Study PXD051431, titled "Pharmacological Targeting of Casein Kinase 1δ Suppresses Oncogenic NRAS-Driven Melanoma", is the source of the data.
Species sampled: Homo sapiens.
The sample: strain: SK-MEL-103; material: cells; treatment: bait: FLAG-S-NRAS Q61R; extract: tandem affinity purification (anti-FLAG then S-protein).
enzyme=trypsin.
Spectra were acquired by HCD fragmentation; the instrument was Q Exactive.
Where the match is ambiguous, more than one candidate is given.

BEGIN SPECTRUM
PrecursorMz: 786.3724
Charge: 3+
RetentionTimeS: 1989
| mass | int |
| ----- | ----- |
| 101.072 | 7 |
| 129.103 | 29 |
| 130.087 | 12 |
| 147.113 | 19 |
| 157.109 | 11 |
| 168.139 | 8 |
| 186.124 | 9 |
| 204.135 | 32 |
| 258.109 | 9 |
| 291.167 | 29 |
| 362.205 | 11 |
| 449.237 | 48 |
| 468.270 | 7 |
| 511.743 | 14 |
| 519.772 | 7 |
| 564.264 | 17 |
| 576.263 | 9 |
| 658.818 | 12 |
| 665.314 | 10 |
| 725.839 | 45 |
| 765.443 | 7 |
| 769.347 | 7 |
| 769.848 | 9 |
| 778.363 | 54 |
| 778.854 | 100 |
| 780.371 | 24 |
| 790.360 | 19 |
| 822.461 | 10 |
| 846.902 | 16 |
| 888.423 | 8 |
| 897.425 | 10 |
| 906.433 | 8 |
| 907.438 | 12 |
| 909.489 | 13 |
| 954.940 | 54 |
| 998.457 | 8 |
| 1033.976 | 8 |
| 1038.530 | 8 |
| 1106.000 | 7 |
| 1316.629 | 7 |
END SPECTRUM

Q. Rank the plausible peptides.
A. RHAEQERDELADEITN(deam)SASGK
How sure: confident
Next best: none

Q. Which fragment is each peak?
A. 147.113 [y1 +K], 204.135 [y2 +G], 291.167 [y3 +S], 362.205 [y4 +A], 449.237 [y5 +S], 564.264 [y6 +N(deam)], 665.314 [y7 +T], 511.743 [b8++], 576.263 [b9++ +E], 725.839 [b12++ +LAD], 790.360 [b13++ +E], 846.902 [b14++ +I], 897.425 [b15++ +T], 954.940 [b16++ +N(deam)], 998.457 [b17++ +S], 1033.976 [b18++ +A], 1106.000 [b20++ +SG], 129.103 [y1-H2O], 130.087 [y1-NH3], 186.124 [y2-H2O], 888.423 [b15-H2O++], 780.371 [prec-H2O+++], 258.109 [EQ internal], 101.072 [imm. Q]

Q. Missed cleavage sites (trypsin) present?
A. 2; cleavage was missed after R1 and R7.

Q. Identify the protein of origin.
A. Myosin-10 (MYH10, P35580), residues 1704 to 1724.

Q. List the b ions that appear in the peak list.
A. b8, b9, b12, b13, b14, b15, b16, b17, b18 and b20.